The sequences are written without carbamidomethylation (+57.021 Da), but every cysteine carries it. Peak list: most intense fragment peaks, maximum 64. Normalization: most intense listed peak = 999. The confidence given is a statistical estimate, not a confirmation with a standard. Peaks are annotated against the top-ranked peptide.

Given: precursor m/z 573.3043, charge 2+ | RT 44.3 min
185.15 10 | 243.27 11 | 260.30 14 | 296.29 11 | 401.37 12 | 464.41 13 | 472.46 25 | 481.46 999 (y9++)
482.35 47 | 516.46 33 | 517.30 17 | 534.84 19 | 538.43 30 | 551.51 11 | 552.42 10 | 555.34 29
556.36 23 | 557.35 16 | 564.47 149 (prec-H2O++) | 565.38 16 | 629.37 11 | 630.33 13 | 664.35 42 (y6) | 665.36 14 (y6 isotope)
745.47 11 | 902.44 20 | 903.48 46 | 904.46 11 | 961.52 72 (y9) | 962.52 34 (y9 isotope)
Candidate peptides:
  IAPTVSSDDIK (strong)
Modified residues: none | Share of listed intensity explained: 74% | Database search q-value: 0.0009 | Source protein: Mitochondria-eating protein C-terminal domain-containing protein (CGI_10002332, K1PU25) | Organism: Magallana gigas | Observed mass: 1144.594 Da

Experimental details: The sample material stems from Magallana gigas. Sample details: material: gill mitochondria; extract: phosphoprotein-enriched mitochondrial proteins. The peptides result from digestion with trypsin. Peptide fragmentation: CID. Low-resolution MS/MS; allow 0.5 m/z on fragment masses.